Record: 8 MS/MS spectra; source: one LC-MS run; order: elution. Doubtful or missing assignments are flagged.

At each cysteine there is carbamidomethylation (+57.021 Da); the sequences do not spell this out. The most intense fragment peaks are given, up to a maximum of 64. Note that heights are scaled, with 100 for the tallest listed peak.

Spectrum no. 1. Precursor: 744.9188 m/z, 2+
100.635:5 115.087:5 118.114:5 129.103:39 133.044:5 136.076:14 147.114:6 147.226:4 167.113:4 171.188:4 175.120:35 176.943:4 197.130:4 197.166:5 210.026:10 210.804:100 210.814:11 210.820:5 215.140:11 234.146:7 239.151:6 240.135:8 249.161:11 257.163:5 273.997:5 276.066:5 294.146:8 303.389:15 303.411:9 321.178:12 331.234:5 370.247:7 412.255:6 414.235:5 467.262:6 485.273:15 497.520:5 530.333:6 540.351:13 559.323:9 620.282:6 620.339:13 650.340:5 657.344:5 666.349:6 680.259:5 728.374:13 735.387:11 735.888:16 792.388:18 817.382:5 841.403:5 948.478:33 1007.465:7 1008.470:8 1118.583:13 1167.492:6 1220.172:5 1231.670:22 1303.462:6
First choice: KQLGIGVGDTTKDR isolated at M+1 (0.99)
Bonds covered: 7 of 13 | Organism: Drosophila melanogaster | Stretches of unproven order: K1-Q2, G4-I5, G6-V7, G8-D9, T11-D13
Annotated peaks: 175.120 y(1); 239.151 b(2)-18; 240.135 b(2)-17; 257.163 b(2); 370.247 b(3); 412.255 internal-QLGI; 485.273 b(10)^2; 540.351 b(5); 620.339 y(5); 792.388 y(7); 948.478 y(9); 1118.583 y(11); 1231.670 y(12)

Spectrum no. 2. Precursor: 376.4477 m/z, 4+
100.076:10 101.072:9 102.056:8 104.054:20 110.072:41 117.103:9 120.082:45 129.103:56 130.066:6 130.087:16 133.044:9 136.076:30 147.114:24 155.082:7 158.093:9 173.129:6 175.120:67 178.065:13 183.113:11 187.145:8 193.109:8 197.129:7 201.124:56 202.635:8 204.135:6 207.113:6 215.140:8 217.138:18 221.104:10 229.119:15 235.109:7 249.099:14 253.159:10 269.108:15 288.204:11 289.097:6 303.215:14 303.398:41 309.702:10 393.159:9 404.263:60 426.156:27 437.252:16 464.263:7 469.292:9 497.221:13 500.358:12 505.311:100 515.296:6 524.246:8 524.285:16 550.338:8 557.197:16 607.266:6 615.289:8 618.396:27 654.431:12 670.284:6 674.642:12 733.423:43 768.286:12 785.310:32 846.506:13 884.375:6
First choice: VCQHMIDITTKR isolated at M+1 (0.99)
Bonds covered: 7 of 11 | Stretches of unproven order: V1-M5
Annotated peaks: 101.072 immonium Q; 104.054 immonium M; 110.072 immonium H; 133.044 immonium C(cam); 158.093 y(1)-17; 175.120 y(1); 202.635 y(3)^2; 253.159 y(4)^2; 303.215 y(2); 309.702 y(5)^2; 404.263 y(3); 426.156 internal-CQH; 497.221 internal-HMID; 505.311 y(4); 557.197 internal-CQHM; 618.396 y(5); 733.423 y(6); 846.506 y(7); 884.375 b(7)

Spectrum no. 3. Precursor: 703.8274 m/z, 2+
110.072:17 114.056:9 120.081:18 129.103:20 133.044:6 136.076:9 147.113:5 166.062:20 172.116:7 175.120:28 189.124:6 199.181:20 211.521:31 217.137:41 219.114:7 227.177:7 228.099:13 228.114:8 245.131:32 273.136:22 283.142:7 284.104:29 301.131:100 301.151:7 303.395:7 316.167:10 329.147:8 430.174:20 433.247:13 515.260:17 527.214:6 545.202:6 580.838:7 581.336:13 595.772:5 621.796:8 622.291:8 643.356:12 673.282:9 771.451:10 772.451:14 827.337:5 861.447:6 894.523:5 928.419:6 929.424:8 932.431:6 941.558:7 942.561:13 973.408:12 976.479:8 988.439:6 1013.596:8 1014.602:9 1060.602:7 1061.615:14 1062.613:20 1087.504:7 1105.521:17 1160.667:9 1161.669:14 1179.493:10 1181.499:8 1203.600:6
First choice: YHEDGKDQPFAV isolated at M+1 (0.99)
Bonds covered: 6 of 11 | Organism: Drosophila melanogaster | Stretches of unproven order: G5-Q8, P9-F10, A11-V12
Annotated peaks: 110.072 immonium H; 120.081 immonium F; 136.076 immonium Y; 189.124 y(2); 273.136 a(2); 301.131 b(2); 301.151 internal-DGK; 316.167 internal-PFA; 430.174 b(3); 433.247 y(4); 545.202 b(4); 621.796 y(11)^2; 827.337 b(7)-18; 861.447 y(8); 973.408 b(8); 976.479 y(9); 1087.504 y(10)-18; 1105.521 y(10)

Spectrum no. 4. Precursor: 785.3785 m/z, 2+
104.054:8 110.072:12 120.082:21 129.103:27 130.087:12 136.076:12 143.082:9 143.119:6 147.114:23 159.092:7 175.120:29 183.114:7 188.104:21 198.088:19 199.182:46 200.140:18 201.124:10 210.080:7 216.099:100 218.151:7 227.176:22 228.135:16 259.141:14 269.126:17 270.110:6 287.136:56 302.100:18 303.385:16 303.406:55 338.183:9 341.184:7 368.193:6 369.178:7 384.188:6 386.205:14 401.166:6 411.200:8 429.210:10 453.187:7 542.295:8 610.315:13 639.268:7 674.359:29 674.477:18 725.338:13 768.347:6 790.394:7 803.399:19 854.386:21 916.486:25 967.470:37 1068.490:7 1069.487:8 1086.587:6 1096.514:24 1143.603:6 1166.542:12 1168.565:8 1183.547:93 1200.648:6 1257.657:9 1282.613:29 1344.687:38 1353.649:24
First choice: NTAVSELEDCFKR isolated at M+1 (0.99)
Bonds covered: 9 of 12 | Organism: Drosophila melanogaster | Stretches of unproven order: N1-T2, C10-K12
Annotated peaks: 120.082 immonium F; 175.120 y(1); 188.104 a(2); 198.088 b(2)-18; 216.099 b(2); 259.141 a(3); 269.126 b(3)-18; 270.110 b(3)-17; 287.136 b(3); 368.193 b(4)-18; 369.178 b(4)-17; 386.205 b(4); 610.315 y(4); 725.338 y(5); 854.386 y(6); 967.470 y(7); 1096.514 y(8); 1183.547 y(9); 1282.613 y(10); 1353.649 y(11)

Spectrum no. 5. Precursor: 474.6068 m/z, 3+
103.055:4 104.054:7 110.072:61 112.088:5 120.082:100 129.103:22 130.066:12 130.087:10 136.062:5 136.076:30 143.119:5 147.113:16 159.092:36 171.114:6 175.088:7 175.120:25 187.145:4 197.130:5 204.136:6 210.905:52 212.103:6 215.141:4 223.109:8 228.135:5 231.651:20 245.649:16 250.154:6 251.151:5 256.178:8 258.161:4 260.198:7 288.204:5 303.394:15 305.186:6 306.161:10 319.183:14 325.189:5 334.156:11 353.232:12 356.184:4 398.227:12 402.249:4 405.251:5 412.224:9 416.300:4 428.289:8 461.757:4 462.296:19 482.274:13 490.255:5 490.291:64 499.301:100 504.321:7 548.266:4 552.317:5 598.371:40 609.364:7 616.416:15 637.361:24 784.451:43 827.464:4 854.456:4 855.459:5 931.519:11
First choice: RVPHFWVPNLR isolated at M+1 (0.99)
Bonds covered: 9 of 10 | Organism: Drosophila melanogaster | Stretches of unproven order: R1-V2
Annotated peaks: 110.072 immonium H; 112.088 immonium R-17; 120.082 immonium F; 159.092 immonium W; 175.120 y(1); 197.130 internal-VP; 212.103 internal-PN; 228.135 internal-NL; 245.649 b(4)^2; 250.154 y(4)^2; 256.178 b(2); 288.204 y(2); 306.161 internal-FW-28; 319.183 b(5)^2; 325.189 internal-PNL; 334.156 internal-FW; 353.232 b(3); 402.249 y(3); 412.224 b(6)^2; 461.757 b(7)^2; 462.296 a(4); 482.274 y(4)-17; 490.291 b(4); 499.301 y(4); 598.371 y(5); 609.364 a(5); 637.361 b(5); 784.451 y(6); 931.519 y(7)

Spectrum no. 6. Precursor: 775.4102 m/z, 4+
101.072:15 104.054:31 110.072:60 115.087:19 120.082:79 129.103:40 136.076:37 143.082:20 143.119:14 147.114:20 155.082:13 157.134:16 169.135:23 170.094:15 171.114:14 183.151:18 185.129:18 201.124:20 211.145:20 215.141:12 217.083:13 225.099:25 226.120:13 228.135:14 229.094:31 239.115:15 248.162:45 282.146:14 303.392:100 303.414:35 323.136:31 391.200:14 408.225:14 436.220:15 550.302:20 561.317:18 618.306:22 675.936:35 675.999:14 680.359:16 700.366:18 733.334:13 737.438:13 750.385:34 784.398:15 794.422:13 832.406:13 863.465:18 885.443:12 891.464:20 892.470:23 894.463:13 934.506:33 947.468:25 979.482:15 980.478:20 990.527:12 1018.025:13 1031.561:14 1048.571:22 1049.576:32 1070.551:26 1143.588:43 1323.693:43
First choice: QNPLVTDLALYD[Dehydrated]IVHTPGVAADLSHIDTK (0.25); or QNPLVTDLALYDIVHT[Dehydrated]PGVAADLSHIDTK (0.10)
Localization is not certain.
Annotated peaks, assuming the first: 101.072 a(1); 110.072 immonium H; 129.103 y(1)-18; 136.076 immonium Y; 147.114 y(1); 225.099 b(2)-18; 228.135 internal-GVA; 248.162 y(2); 323.136 b(3)-17; 436.220 b(4)-17; 700.366 y(6); 750.385 b(7)-18; 863.465 b(8)-18; 934.506 b(9)-18; 1048.571 b(10)-17; 1070.551 y(10); 1143.588 b(22)^2; 1323.693 y(13)

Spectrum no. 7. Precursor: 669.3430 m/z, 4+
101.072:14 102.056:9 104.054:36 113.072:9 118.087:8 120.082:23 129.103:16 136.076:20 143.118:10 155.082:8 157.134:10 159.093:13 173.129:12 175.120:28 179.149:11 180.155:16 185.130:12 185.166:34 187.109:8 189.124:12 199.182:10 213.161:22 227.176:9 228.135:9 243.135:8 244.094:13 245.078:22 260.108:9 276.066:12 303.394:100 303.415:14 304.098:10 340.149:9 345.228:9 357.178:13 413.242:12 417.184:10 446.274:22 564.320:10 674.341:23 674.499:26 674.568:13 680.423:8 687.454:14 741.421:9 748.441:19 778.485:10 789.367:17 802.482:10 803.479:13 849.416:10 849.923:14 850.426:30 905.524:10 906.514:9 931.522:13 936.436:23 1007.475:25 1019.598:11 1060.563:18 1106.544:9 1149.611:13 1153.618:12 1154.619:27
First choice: LVLAAGPVGLMQAACDVAFDYAHQR isolated at M+1 (0.90)
Bonds covered: 8 of 24 | Organism: Drosophila melanogaster | Stretches of unproven order: L1-V2, L3-G9, L10-D16, Y21-Q24
Annotated peaks: 101.072 immonium Q; 104.054 immonium M; 120.082 immonium F; 136.076 immonium Y; 175.120 y(1); 185.166 a(2); 213.161 b(2); 674.341 y(5); 778.485 b(9); 789.367 y(6); 936.436 y(7); 1007.475 y(8); 1106.544 y(9)

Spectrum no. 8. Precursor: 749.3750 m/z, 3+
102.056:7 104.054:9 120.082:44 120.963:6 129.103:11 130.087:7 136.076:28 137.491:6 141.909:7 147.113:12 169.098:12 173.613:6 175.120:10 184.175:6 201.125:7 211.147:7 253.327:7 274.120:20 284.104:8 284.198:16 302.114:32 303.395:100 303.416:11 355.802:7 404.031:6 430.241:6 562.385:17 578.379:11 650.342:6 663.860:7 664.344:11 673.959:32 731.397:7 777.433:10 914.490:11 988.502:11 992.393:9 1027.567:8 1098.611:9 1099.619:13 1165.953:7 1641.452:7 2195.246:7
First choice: DWMAMDLGNIALHIFSPSAR isolated at M+1 (0.85)
Bonds covered: 8 of 19 | Organism: Drosophila melanogaster | Stretches of unproven order: D1-W2, M3-I10, F15-S16, P17-A19
Annotated peaks: 104.054 immonium M; 120.082 immonium F; 175.120 y(1); 274.120 a(2); 284.104 b(2)-18; 302.114 b(2); 430.241 y(4); 664.344 y(6); 777.433 y(7); 914.490 y(8); 1027.567 y(9); 1098.611 y(10); 1099.619 y(10)+i

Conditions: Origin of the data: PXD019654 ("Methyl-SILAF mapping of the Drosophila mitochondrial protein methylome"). The sample analysed here came from Drosophila melanogaster. Cleavage enzyme: trypsin. Ion dissociation was performed by HCD.